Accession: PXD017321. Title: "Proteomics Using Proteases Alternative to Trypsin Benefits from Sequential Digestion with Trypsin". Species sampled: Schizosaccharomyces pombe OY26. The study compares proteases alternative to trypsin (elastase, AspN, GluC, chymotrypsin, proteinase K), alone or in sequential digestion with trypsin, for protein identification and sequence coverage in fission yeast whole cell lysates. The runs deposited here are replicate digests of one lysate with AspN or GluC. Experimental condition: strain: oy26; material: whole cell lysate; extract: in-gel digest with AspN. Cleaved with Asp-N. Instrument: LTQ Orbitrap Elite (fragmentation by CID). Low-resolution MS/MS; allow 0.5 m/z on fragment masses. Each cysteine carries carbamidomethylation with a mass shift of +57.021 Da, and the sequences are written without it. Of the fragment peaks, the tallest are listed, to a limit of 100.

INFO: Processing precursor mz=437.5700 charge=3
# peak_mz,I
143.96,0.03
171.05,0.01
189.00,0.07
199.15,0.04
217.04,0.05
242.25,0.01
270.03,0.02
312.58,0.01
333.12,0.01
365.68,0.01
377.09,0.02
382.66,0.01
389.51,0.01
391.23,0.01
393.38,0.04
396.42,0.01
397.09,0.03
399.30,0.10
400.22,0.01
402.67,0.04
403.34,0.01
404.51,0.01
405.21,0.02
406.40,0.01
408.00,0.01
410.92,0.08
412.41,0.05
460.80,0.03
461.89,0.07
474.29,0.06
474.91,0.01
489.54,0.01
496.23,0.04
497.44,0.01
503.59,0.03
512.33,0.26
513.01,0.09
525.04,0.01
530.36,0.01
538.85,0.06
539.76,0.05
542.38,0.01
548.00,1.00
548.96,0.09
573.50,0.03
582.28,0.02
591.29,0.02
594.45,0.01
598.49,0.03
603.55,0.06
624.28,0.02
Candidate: DTATVAKKYGKE [secure, 99%]
Modifications: none
Precursor error: +0.3 ppm
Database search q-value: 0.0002
Protein match: Phosphoglycerate kinase (pgk1, O60101)
Location: 372-383
Organism: Schizosaccharomyces pombe
Neutral mass: 1309.688 Da
Stretches of unproven order: A6-K8, Y9-K11
Annotated peaks:
ion	m/z
y4+	496.23
y7++	412.41
y8++	461.89
y9++	512.33
y10++	548.00
y11++	598.49
b2+	217.04
b11++	582.28
b2-H2O+	199.15
a2+	189.00
b8-H2O++ or y11+++	399.30